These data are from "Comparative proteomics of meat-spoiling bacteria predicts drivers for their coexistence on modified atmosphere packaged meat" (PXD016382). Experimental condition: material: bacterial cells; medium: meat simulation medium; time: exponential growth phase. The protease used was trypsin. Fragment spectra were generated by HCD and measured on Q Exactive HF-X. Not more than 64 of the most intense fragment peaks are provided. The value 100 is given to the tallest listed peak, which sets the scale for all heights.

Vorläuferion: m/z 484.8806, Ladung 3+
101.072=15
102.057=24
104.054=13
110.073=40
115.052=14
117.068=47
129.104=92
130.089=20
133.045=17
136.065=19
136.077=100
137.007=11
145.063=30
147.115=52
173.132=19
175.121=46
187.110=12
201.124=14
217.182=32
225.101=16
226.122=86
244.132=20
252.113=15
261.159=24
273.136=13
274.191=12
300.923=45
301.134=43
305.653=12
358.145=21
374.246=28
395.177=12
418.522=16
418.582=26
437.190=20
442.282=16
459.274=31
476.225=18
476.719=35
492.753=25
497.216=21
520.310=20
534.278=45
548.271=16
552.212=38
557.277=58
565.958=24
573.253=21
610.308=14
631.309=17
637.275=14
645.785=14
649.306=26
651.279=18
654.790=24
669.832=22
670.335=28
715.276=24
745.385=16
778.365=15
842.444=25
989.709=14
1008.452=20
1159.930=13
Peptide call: GSYHTEEDC(+57.02)LNK
Posterior probability: 99%
Not ruled out: -
Matched intensity: 38%; Bond coverage: 8 of 11; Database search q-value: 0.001; Species: Carnobacterium divergens; Order taken from the database: G1-S2, T5-E7
Ions assigned:
E immonium 102.057
H immonium 110.073
a2+ 117.068
y1-H2O+ 129.104
y1-NH3+ 130.089
C(cam) immonium 133.045
Y immonium 136.077
b2+ 145.063
y1+ 147.115
y2-NH3+ 244.132
y2+ 261.159
y3+ 374.246
y4+ 534.278
y9++ 573.253
y10-H2O++ 645.785
y5+ 649.306
y10++ 654.790
y8+ 1008.452